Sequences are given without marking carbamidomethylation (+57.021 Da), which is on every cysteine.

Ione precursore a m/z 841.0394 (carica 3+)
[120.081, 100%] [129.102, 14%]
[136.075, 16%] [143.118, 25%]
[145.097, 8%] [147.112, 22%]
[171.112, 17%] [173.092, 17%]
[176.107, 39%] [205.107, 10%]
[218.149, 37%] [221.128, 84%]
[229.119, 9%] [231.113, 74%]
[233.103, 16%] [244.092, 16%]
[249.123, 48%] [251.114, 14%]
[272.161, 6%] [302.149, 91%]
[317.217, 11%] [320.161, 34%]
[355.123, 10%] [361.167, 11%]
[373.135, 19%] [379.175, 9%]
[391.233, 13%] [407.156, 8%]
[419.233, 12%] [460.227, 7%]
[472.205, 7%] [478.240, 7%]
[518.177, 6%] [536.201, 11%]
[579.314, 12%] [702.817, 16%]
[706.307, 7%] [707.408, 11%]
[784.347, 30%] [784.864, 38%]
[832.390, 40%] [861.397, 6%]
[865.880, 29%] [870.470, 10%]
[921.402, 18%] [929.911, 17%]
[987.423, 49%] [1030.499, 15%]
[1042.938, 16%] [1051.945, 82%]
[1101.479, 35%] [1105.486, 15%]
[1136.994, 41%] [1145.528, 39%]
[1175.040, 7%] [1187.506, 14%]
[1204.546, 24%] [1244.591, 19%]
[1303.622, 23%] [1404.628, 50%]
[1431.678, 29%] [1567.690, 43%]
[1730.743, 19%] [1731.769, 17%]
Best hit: FTAVEDQYYCVDCYKN(+0.98)FVAK
Certainty: firm
Mods: deamidation on N16; Theoretical neutral mass: 2520.0977 Da; Mass error: -0.5 ppm; Intensity explained: 79%; Bond coverage: 17 of 19; Taxon: Homo sapiens; Measured neutral mass: 2520.096 Da
Peak identities:
  147.11 y1
  218.15 y2
  317.22 y3
  579.31 y5
  707.41 y6
  870.47 y7
  1030.50 y8
  1145.53 y9
  1244.59 y10
  1404.63 y11
  702.82 y11 2+
  1567.69 y12
  784.35 y12 2+
  1730.74 y13
  865.88 y13 2+
  929.91 y14 2+
  987.42 y15 2+
  1051.95 y16 2+
  1101.48 y17 2+
  1136.99 y18 2+
  249.12 b2
  320.16 b3
  419.23 b4
  129.10 y1-H2O
  921.40 y14-NH3 2+
  1042.94 y16-H2O 2+
  231.11 b2-H2O
  302.15 b3-H2O
  221.13 a2
  391.23 a4
  143.12 internal AV-CO
  145.10 internal TA-CO
  171.11 internal AV
  173.09 internal TA
  229.12 internal VE
  244.09 internal DQ
  272.16 internal TAV
  355.12 internal EDQ-H2O
  373.14 internal EDQ
  407.16 internal DQY
  472.21 internal VEDQ
  536.20 internal EDQY
  120.08 immonium F
  136.08 immonium Y

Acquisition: The sample is from Homo sapiens. Enzyme: trypsin. The peptide ions were fragmented by HCD.